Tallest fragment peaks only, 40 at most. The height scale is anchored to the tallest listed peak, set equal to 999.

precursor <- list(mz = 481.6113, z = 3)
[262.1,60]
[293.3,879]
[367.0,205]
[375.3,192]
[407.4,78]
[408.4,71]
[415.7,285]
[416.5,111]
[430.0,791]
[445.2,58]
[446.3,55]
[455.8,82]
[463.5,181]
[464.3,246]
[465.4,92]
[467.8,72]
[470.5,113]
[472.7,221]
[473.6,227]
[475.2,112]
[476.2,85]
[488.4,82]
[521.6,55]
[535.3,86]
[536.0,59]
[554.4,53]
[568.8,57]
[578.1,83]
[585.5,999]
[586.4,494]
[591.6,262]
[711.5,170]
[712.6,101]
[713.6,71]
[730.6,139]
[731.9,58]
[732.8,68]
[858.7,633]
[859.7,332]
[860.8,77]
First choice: KPIEGWFPLLSR
Confidence: 0.90
Modified residues: none
Formula: C70H107N17O16
Calculated monoisotopic mass: 1441.8082 Da
Explained intensity: 68%
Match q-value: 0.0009
Stretches of unproven order: K1-W6, P8-L9, S11-R12
Fragment annotation:
mz,ion
262.1,y2
375.3,y3
585.5,y5
293.3,y5^2
732.8,y6
367.0,y6^2
711.5,b6
858.7,b7
430.0,b7^2
535.3,b9^2
591.6,b10^2
470.5,y4-18
488.4,y4 or y8^2
586.4,y5 13C
712.6,b6 13C
859.7,b7 13C

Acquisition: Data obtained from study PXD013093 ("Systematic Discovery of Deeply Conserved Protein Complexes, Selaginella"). The sample is from Selaginella moellendorffii. Experimental condition: run type: fraction series; material: green tissue; extract: native protein extract, size exclusion chromatography; fraction: SEC fraction 12. Protease: trypsin. Instrument for these spectra: Orbitrap Fusion Lumos. Fragment m/z values are accurate only to about 0.5.